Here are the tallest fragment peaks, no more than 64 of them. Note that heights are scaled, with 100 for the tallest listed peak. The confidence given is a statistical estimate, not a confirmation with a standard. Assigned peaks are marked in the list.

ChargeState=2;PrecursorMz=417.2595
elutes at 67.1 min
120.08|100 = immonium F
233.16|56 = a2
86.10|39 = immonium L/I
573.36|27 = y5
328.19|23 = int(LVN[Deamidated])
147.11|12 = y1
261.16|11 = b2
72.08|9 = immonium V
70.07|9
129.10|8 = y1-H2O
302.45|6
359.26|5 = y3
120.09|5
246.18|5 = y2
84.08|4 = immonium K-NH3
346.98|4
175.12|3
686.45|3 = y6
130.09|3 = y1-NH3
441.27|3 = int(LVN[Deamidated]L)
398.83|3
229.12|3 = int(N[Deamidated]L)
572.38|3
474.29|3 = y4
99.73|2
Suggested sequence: FLVN[Deamidated]LVK - 99%
Mods: deamidation on N4
Precursor error: -1.7 ppm
Bond coverage: 6 of 6
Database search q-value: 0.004
Source protein: Afamin (AFM, P43652)
Protein positions: 550-556
Taxon: Homo sapiens
Neutral mass: 832.504 Da
Stretches of unproven order: none

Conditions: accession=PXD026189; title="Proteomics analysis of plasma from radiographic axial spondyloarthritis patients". The sample was prepared from Homo sapiens. Plasma proteomics of biologic-naive axial spondyloarthritis patients before and during treatment with the TNF inhibitor adalimumab, sampled at baseline, day 3-5, week 2 and week 14. Patients were classified as responders or non-responders by ASAS20 at week 14 to find markers of treatment effect and response. Experimental condition: material: depleted plasma; treatment: adalimumab; clinical group: axial spondyloarthritis, responder. Peptides were produced with trypsin as the protease. Instrument used: Q Exactive HF.